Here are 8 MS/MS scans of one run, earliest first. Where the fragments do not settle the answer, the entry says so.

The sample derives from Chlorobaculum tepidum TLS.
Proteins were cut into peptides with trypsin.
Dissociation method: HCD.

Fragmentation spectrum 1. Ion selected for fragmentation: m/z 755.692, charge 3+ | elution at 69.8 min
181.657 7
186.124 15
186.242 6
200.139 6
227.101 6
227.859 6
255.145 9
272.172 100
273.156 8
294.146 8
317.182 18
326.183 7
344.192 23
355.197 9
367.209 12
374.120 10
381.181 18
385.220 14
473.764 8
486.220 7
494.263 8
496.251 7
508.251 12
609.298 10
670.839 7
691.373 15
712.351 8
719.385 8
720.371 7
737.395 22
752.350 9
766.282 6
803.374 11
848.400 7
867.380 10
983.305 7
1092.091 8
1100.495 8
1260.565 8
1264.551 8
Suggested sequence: SGKAPEKLEDQDVDEEISM[+15.9949]K selected as M+1 (highly likely)
Mods: oxidation on M19
Intensity explained: 35%
Bonds covered: 7 of 19
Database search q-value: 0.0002
Protein match: Transcriptional regulator (CT1571, Q8KC55)
Location: 154-173
Protein's organism: Chlorobaculum tepidum
Identified fragments:
181.657 7 "none"
186.124 15 "none"
186.242 6 "none"
200.139 6 "none"
227.101 6 "none"
227.859 6 "none"
255.145 9 "b3-H2O"
272.172 100 "none"
273.156 8 "b3"
294.146 8 "y2"
317.182 18 "y3-CH4SO"
326.183 7 "b4-H2O"
344.192 23 "b4"
355.197 9 "internal-PEK"
367.209 12 "none"
374.120 10 "internal-DEE"
381.181 18 "y3"
385.220 14 "none"
473.764 8 "none"
486.220 7 "internal-LEDQ"
494.263 8 "y4"
496.251 7 "none"
508.251 12 "none"
609.298 10 "none"
670.839 7 "none"
691.373 15 "none"
712.351 8 "internal-PEKLED"
719.385 8 "none"
720.371 7 "none"
737.395 22 "none"
752.350 9 "y6"
766.282 6 "none"
803.374 11 "y7-CH4SO"
848.400 7 "none"
867.380 10 "y7"
983.305 7 "none"
1092.091 8 "none"
1100.495 8 "none"
1260.565 8 "y11-CH4SO"
1264.551 8 "none"

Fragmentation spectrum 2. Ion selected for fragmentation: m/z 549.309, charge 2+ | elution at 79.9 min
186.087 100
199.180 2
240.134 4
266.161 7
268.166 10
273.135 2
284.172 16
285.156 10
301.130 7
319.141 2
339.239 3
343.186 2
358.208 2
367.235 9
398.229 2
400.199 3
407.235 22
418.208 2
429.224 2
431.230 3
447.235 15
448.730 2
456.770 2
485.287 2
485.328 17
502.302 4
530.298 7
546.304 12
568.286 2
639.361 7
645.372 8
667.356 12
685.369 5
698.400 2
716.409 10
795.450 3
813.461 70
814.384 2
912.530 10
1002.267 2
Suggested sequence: GQVPAVVYHK (almost certain)
Mods: none
Intensity explained: 83%
Bonds covered: 7 of 9
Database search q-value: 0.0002
Protein match: Large ribosomal subunit protein bL25 (rplY, Q8KCQ1)
Location: 25-34
Protein's organism: Chlorobaculum tepidum
Specificity: one end was not made by the enzyme
Identified fragments:
186.087 100 "b2"
199.180 2 "none"
240.134 4 "none"
266.161 7 "y2-H2O"
268.166 10 "internal-VPA"
273.135 2 "internal-YH-CO"
284.172 16 "y2"
285.156 10 "b3"
301.130 7 "internal-YH"
319.141 2 "none"
339.239 3 "none"
343.186 2 "none"
358.208 2 "none"
367.235 9 "internal-VPAV"
398.229 2 "none"
400.199 3 "internal-VYH"
407.235 22 "y7++"
418.208 2 "none"
429.224 2 "y3-H2O"
431.230 3 "none"
447.235 15 "y3"
448.730 2 "none"
456.770 2 "y8++"
485.287 2 "none"
485.328 17 "none"
502.302 4 "none"
530.298 7 "internal-PAVVY"
546.304 12 "y4"
568.286 2 "none"
639.361 7 "none"
645.372 8 "y5"
667.356 12 "internal-PAVVYH"
685.369 5 "none"
698.400 2 "none"
716.409 10 "y6"
795.450 3 "none"
813.461 70 "y7"
814.384 2 "none"
912.530 10 "y8"
1002.267 2 "none"

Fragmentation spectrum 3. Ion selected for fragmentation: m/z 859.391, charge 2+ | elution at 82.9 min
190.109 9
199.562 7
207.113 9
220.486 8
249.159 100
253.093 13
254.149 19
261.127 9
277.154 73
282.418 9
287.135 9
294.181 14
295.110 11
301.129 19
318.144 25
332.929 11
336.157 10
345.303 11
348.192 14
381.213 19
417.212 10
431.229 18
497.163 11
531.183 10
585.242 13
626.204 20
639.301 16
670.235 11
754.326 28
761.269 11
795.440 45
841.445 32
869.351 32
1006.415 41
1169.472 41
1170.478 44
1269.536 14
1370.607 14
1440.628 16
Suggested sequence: LYATVYHDDEESFK selected as M+1 (almost certain)
Mods: none
Intensity explained: 67%
Bonds covered: 9 of 13
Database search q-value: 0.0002
Protein match: Alanine--tRNA ligase (alaS, Q8KG04)
Location: 124-137
Protein's organism: Chlorobaculum tepidum
Identified fragments:
190.109 9 "none"
199.562 7 "none"
207.113 9 "none"
220.486 8 "none"
249.159 100 "a2"
253.093 13 "internal-HD"
254.149 19 "none"
261.127 9 "none"
277.154 73 "b2"
282.418 9 "none"
287.135 9 "none"
294.181 14 "y2"
295.110 11 "none"
301.129 19 "internal-YH"
318.144 25 "internal-YAT-H2O"
332.929 11 "none"
336.157 10 "internal-YAT"
345.303 11 "none"
348.192 14 "b3"
381.213 19 "y3"
417.212 10 "none"
431.229 18 "b4-H2O"
497.163 11 "internal-HDDE"
531.183 10 "internal-YHDD"
585.242 13 "y9++"
626.204 20 "none"
639.301 16 "y5"
670.235 11 "none"
754.326 28 "y6"
761.269 11 "none"
795.440 45 "none"
841.445 32 "none"
869.351 32 "y7"
1006.415 41 "y8"
1169.472 41 "y9"
1170.478 44 "y9 iso1"
1269.536 14 "none"
1370.607 14 "none"
1440.628 16 "y12"

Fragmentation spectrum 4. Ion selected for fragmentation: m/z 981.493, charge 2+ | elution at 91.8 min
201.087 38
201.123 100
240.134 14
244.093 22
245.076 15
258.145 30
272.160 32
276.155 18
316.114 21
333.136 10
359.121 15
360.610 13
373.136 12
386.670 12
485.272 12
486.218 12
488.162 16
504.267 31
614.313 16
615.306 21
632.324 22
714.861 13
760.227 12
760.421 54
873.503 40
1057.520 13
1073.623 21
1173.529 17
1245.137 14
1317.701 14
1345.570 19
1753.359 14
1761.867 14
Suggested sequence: TVAEDQDESLLKQDLEK selected as M+1 (almost certain)
Mods: none
Intensity explained: 74%
Bonds covered: 8 of 16
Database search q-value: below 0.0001
Protein match: Ribonuclease G (cafA, Q8KAA6)
Location: 230-246
Protein's organism: Chlorobaculum tepidum
Identified fragments:
201.087 38 "internal-AE"
201.123 100 "b2"
240.134 14 "none"
244.093 22 "internal-DQ"
245.076 15 "internal-ED"
258.145 30 "y2-H2O"
272.160 32 "b3"
276.155 18 "y2"
316.114 21 "internal-AED"
333.136 10 "none"
359.121 15 "internal-DQD"
360.610 13 "none"
373.136 12 "internal-EDQ"
386.670 12 "none"
485.272 12 "internal-LKQD"
486.218 12 "internal-QDLE"
488.162 16 "internal-EDQD"
504.267 31 "y4"
614.313 16 "y5-H2O"
615.306 21 "none"
632.324 22 "y5"
714.861 13 "y12-NH3++"
760.227 12 "none"
760.421 54 "y6"
873.503 40 "y7"
1057.520 13 "none"
1073.623 21 "y9"
1173.529 17 "none"
1245.137 14 "none"
1317.701 14 "none"
1345.570 19 "none"
1753.359 14 "none"
1761.867 14 "none"

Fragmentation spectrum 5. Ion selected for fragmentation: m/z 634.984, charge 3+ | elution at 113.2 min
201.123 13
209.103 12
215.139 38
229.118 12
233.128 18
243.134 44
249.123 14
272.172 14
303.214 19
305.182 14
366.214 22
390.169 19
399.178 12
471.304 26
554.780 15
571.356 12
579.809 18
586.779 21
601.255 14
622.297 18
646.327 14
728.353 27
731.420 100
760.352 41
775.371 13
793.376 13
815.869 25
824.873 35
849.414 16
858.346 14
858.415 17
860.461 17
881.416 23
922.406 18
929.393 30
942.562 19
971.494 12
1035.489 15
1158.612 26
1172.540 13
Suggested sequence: NFHAMQEALEPYAKPR selected as M+1 (almost certain)
Mods: none
Intensity explained: 30%
Bonds covered: 7 of 15
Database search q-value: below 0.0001
Protein match: Uncharacterized RNA methyltransferase CT0009 (CT0009, Q8KGF9)
Location: 392-407
Protein's organism: Chlorobaculum tepidum
Identified fragments:
201.123 13 "none"
209.103 12 "none"
215.139 38 "none"
229.118 12 "none"
233.128 18 "none"
243.134 44 "none"
249.123 14 "none"
272.172 14 "y2"
303.214 19 "none"
305.182 14 "none"
366.214 22 "y6++"
390.169 19 "internal-EPY"
399.178 12 "b3"
471.304 26 "y4"
554.780 15 "none"
571.356 12 "none"
579.809 18 "none"
586.779 21 "none"
601.255 14 "b5"
622.297 18 "none"
646.327 14 "none"
728.353 27 "none"
731.420 100 "y6"
760.352 41 "none"
775.371 13 "none"
793.376 13 "none"
815.869 25 "none"
824.873 35 "none"
849.414 16 "none"
858.346 14 "none"
858.415 17 "none"
860.461 17 "y7"
881.416 23 "none"
922.406 18 "none"
929.393 30 "b8"
942.562 19 "none"
971.494 12 "none"
1035.489 15 "none"
1158.612 26 "none"
1172.540 13 "none"

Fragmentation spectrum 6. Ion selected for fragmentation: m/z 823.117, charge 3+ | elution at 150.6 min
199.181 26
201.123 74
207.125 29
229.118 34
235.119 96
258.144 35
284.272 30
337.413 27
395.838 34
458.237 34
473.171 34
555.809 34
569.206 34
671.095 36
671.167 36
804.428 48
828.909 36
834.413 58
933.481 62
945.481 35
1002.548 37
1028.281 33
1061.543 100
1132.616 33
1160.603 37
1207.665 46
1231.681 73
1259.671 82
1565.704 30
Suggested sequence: RGEYLGGTVQVVPHVIDEIKEK selected as M+1 (highly likely)
Mods: none
Intensity explained: 43%
Bonds covered: 6 of 21
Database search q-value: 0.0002
Protein match: CTP synthase (pyrG, P59040)
Location: 109-130
Protein's organism: Chlorobaculum tepidum
Identified fragments:
199.181 26 "none"
201.123 74 "none"
207.125 29 "none"
229.118 34 "none"
235.119 96 "none"
258.144 35 "y2-H2O"
284.272 30 "none"
337.413 27 "none"
395.838 34 "none"
458.237 34 "b9-H2O++"
473.171 34 "none"
555.809 34 "y9++"
569.206 34 "none"
671.095 36 "none"
671.167 36 "none"
804.428 48 "none"
828.909 36 "none"
834.413 58 "b8"
933.481 62 "b9"
945.481 35 "none"
1002.548 37 "none"
1028.281 33 "none"
1061.543 100 "b10"
1132.616 33 "none"
1160.603 37 "b11"
1207.665 46 "y10"
1231.681 73 "a12"
1259.671 82 "b12"
1565.704 30 "none"

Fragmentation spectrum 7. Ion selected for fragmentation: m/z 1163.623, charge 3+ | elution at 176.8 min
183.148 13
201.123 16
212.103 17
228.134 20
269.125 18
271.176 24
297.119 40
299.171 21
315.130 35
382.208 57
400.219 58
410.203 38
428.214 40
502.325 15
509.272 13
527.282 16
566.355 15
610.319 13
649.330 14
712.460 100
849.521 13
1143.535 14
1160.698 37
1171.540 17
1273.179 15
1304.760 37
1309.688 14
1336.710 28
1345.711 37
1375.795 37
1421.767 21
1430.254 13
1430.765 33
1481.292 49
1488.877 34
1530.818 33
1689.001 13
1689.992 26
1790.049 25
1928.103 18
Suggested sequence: EAGGIVTGIAGSDDVFAHTSILAGSPLTHPLLLEK selected as M+2 (highly likely)
Mods: none
Intensity explained: 70%
Bonds covered: 14 of 34
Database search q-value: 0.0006
Protein match: Inositol-1-monophosphatase (suhB, Q8KBX1)
Location: 223-257
Protein's organism: Chlorobaculum tepidum
Identified fragments:
183.148 13 "none"
201.123 16 "internal-VT"
212.103 17 "none"
228.134 20 "internal-GGI"
269.125 18 "none"
271.176 24 "none"
297.119 40 "b4-H2O"
299.171 21 "internal-AGGI"
315.130 35 "b4"
382.208 57 "none"
400.219 58 "a5"
410.203 38 "b5-H2O"
428.214 40 "b5"
502.325 15 "y4"
509.272 13 "b6-H2O"
527.282 16 "b6"
566.355 15 "internal-PLLLE"
610.319 13 "b7-H2O"
649.330 14 "none"
712.460 100 "y6"
849.521 13 "y7"
1143.535 14 "none"
1160.698 37 "y10"
1171.540 17 "none"
1273.179 15 "none"
1304.760 37 "y12"
1309.688 14 "y25++"
1336.710 28 "y26-NH3++"
1345.711 37 "none"
1375.795 37 "y13"
1421.767 21 "y28-NH3++"
1430.254 13 "y28++"
1430.765 33 "y28++ iso1"
1481.292 49 "none"
1488.877 34 "y14"
1530.818 33 "none"
1689.001 13 "y16"
1689.992 26 "y16 iso1"
1790.049 25 "y17"
1928.103 18 "none"

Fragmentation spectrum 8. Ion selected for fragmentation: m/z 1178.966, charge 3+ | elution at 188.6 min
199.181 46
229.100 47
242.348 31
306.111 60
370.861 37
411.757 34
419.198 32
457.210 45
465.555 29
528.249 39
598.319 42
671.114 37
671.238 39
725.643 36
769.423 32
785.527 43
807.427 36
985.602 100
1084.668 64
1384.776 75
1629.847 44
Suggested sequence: ILGTM[+15.9949]LGGYNVKPMIDALSSADNAVAEAAALALKK selected as M+2 (less likely); else ILGTMLGGYNVKPM[+15.9949]IDALSSADNAVAEAAALALKK selected as M+2 (less likely)
Too few site-determining ions to place the modification firmly.
Identified fragments, assuming the first:
199.181 46 "a2"
229.100 47 "none"
242.348 31 "none"
306.111 60 "internal-GTM[+15.9949]"
370.861 37 "none"
411.757 34 "none"
419.198 32 "internal-LGTM[+15.9949]"
457.210 45 "internal-PMID"
465.555 29 "none"
528.249 39 "internal-PMIDA"
598.319 42 "none"
671.114 37 "none"
671.238 39 "none"
725.643 36 "none"
769.423 32 "none"
785.527 43 "y8"
807.427 36 "none"
985.602 100 "y10"
1084.668 64 "y11"
1384.776 75 "y14"
1629.847 44 "b33++"